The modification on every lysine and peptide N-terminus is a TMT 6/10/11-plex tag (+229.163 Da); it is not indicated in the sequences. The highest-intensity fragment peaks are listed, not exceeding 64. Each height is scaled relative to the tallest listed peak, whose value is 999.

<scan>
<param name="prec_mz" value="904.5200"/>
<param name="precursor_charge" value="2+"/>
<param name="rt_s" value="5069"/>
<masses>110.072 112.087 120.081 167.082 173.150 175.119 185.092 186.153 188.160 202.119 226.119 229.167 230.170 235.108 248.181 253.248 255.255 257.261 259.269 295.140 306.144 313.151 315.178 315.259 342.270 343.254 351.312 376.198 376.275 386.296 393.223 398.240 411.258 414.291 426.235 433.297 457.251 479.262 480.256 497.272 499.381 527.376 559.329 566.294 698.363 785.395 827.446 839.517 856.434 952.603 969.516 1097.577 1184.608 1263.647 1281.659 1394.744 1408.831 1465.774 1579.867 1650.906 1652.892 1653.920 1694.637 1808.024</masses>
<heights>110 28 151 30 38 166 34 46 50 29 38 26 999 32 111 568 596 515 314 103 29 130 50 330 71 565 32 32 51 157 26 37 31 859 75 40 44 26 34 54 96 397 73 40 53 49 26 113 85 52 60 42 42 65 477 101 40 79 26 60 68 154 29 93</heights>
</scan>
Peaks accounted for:
230.170: cleaved tag
414.291: b2
343.254: b1
1281.659: y12
527.376: b3
315.259: a1
175.119: y1
386.296: a2
120.081: F immonium
313.151: internal PSQ
839.517: b6
295.140: internal PSQ-H2O
1394.744: y13
499.381: a3
1808.024: prec
856.434: y8
1465.774: y14
426.235: internal LPSQ
1263.647: y12-H2O
969.516: y9
497.272: internal PSQLA
698.363: y6
952.603: b7
785.395: y7
1184.608: y11
1097.577: y10
480.256: y4
185.092: internal PS
376.198: y3-NH3
235.108: internal FS
167.082: internal PS-H2O
306.144: internal SAF
112.087: R-NH3 immonium
393.223: y3
Assignment: IALPSQLASAFSFAR
P(correct): 99%
Other possibilities: none close
Backbone bonds with an ion: 12 of 14
Protein: GLC7-interacting protein 2 (KIW84_061702, A0A9D4W6E2)
Position in protein: 186-200
Species: Pisum sativum

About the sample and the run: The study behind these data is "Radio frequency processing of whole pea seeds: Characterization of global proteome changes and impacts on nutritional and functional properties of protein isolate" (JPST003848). The biological source of the sample is Lathyrus oleraceus subsp. oleraceus. Recorded for this sample: material: seed protein isolate. The enzyme used for digestion was trypsin. Instrument: Q Exactive.